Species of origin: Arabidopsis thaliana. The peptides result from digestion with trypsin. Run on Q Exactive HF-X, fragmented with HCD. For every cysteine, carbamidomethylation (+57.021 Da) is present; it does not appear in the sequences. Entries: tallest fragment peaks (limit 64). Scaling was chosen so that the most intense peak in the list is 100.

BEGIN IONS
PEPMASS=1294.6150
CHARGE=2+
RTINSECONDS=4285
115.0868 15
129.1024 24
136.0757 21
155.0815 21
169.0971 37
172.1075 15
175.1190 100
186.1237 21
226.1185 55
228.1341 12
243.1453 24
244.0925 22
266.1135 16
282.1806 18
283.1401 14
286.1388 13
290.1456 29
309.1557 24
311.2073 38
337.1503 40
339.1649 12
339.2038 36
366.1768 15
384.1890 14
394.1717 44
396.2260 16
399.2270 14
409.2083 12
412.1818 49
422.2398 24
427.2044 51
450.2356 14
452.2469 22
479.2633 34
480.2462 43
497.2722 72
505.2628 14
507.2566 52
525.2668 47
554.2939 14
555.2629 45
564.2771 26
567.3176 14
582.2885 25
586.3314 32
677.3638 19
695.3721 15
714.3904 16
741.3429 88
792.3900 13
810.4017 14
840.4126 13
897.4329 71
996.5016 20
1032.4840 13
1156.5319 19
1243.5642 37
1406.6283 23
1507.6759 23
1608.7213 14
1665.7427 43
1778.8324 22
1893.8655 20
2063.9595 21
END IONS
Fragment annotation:
175.12,y1 +R
290.15,y2 +D
427.20,y3 +H
555.26,y4 +Q
741.34,y5 +W
840.41,y6 +V
897.43,y7 +G
996.50,y8 +V
1156.53,y9 +C
1243.56,y10 +S
1406.63,y11 +Y
1507.68,y12 +T
1608.72,y13 +T
1665.74,y14 +G
1778.83,y15 +L
1893.87,y16 +D
2063.96,y18 +GI
1032.48,y18++
244.09,b3 +GEG
412.18,b5 +PA
525.27,b6 +I
582.29,b7 +G
695.37,b8 +I
810.40,b9 +D
394.17,b5-H2O
507.26,b6-H2O
564.28,b7-H2O
677.36,b8-H2O
792.39,b9-H2O
384.19,a5
497.27,a6
554.29,a7
155.08,int. GP
169.10,int. PA
226.12,int. GPA
282.18,int. PAI
286.14,int. GID
339.20,int. GPAI
399.23,int. IGID
567.32,int. PAIGID
136.08,imm. Y
Top candidate: GEGPAIGIDLGTTYSCVGVWQHDR
Match confidence: almost certain
Molecular formula: C112H170N32O37S
Explained intensity: 73%
Bond coverage: 20 of 23
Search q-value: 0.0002
Observed mass: 2587.215 Da
Stretches of unproven order: G1-G3, P4-A5